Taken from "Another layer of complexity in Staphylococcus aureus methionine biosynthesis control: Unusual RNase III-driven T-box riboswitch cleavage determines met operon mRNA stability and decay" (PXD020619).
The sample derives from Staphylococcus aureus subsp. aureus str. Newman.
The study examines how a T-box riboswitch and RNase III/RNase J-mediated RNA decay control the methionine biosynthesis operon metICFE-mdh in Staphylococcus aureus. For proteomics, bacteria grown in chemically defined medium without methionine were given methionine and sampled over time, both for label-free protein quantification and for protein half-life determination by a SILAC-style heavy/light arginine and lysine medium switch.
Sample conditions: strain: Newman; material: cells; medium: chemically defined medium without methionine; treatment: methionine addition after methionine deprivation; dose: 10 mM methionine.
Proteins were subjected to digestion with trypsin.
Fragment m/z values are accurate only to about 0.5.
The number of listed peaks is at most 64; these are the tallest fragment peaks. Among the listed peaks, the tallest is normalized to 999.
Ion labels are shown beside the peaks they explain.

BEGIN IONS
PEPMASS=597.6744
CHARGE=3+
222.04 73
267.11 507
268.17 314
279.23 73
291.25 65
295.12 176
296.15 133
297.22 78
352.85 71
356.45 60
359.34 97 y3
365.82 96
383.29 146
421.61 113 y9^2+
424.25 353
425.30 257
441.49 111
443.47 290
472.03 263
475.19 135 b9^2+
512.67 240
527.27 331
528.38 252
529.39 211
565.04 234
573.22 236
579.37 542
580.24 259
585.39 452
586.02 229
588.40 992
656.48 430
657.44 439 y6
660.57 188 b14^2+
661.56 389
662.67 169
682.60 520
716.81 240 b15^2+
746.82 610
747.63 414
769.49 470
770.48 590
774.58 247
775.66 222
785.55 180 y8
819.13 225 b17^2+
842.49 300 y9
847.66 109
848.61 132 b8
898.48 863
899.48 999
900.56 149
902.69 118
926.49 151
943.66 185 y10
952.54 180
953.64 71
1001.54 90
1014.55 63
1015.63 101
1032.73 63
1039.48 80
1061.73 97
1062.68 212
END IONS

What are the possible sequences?
  TNNK[Label:13C(6)15N(2)]VALVTGGAQGIGFK[Label:13C(6)15N(2)] - firm